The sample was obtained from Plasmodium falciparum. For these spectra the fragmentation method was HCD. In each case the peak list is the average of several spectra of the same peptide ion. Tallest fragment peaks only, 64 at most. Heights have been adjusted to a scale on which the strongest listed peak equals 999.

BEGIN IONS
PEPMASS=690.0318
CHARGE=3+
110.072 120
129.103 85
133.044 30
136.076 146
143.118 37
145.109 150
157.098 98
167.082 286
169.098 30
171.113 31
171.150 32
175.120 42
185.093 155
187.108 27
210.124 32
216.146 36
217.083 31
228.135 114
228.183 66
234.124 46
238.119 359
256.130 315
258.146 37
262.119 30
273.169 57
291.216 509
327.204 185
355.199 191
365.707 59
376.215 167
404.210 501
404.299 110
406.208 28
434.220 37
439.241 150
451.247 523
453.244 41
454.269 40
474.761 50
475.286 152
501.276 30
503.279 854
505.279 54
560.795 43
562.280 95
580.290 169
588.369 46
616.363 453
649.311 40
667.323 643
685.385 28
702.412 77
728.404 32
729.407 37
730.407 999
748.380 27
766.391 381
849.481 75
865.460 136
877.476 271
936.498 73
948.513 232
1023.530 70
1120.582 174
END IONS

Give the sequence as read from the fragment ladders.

Charge 3+ and m/z 690.0318 put the neutral mass of the precursor at 2067.074 Da.

Starting from water plus a proton (19.018), the y series reads from the C-terminus:
y1 291.216: +272.198 = K(+144.10)
y? 451.247: +160.031 = a gap that fits C + G (order open)
y? 580.290: +129.043 = E
y? 667.323: +87.033 = S
y? 766.391: +99.068 = V
y? 865.460: +99.069 = V
y? 936.498: +71.038 = A
y? 1023.530: +87.032 = S
y? 1120.582: +97.052 = P
Last y ion to MH+: 947.50 = a gap (residues unknown)

b-ion series, N-terminus onward, starting at 1.007 (a proton):
b1 216.146: +215.139 = A with the terminal +144.10
b2 273.169: +57.023 = G
b3 404.210: +131.041 = M
b4 503.279: +99.069 = V
b5 616.363: +113.084 = L/I
b6 730.407: +114.044 = N
b7 877.476: +147.069 = F
b8 948.513: +71.037 = A

Together the steps give [+144.1021]-AGMVLNFAPSAVVSE[gap 160.031]K[+144.1021], with each open stretch written as its mass. Leu and Ile weigh the same, so both are written L.

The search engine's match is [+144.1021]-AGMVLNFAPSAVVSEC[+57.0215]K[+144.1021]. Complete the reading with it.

160.031 Da is C[+57.0215], whose residues add up to 160.031.
Calculated mass 2067.074 Da; observed 2067.074 Da.

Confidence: 99%
Fragment annotation: 133.044 = imm(C(cam)); 143.118 = AV-CO internal; 145.109 = intact tag; 157.098 = PS-CO internal; 167.082 = PS-H2O internal; 169.098 = AP internal; 171.113 = AV internal; 185.093 = PS internal; 187.108 = VS internal; 216.146 = b1; 217.083 = SE internal; 228.135 = LN internal; 234.124 = NF-CO internal; 238.119 = APS-H2O internal; 256.130 = APS internal; 258.146 = SAV internal; 262.119 = NF internal; 273.169 = b2; 291.216 = y1; 327.204 = VLN internal; 355.199 = PSAV internal; 376.215 = a3; 404.210 = b3; 434.220 = y2-NH3; 451.247 = y2; 454.269 = PSAVV internal; 475.286 = a4; 503.279 = b4; 560.795 = y9^2; 562.280 = y3-H2O; 580.290 = y3; 588.369 = a5; 616.363 = b5; 649.311 = y4-H2O; 667.323 = y4; 702.412 = a6; 730.407 = b6; 748.380 = y5-H2O; 766.391 = y5; 849.481 = a7; 865.460 = y6; 877.476 = b7; 936.498 = y7; 948.513 = b8; 1023.530 = y8; 1120.582 = y9